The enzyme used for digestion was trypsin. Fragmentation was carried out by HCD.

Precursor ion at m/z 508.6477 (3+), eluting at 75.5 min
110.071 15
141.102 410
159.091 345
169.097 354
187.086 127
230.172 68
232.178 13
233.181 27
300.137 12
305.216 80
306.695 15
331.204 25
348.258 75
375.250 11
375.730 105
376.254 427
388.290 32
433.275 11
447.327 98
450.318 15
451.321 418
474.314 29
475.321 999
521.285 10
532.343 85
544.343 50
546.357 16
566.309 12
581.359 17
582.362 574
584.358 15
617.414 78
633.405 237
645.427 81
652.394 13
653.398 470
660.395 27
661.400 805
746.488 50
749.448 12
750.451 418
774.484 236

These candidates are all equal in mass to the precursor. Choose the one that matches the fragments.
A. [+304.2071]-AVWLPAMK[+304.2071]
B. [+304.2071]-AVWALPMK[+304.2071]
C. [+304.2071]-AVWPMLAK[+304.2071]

A
Matched b and y fragment ions: 9 for A, 5 for B and 4 for C.

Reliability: 0.99
Peak assignments: {"475.321": "b2+", "661.400": "b3+", "582.362": "y2+", "653.398": "y3+", "376.254": "b1+", "750.451": "y4+", "451.321": "y1+", "141.102": "internal-PA-CO", "169.097": "internal-PA", "159.091": "imm. W", "633.405": "a3+", "774.484": "b4+", "375.730": "y4++", "447.327": "a2+", "305.216": "cleaved tag", "348.258": "a1+", "746.488": "a4+", "300.137": "internal-PAM"}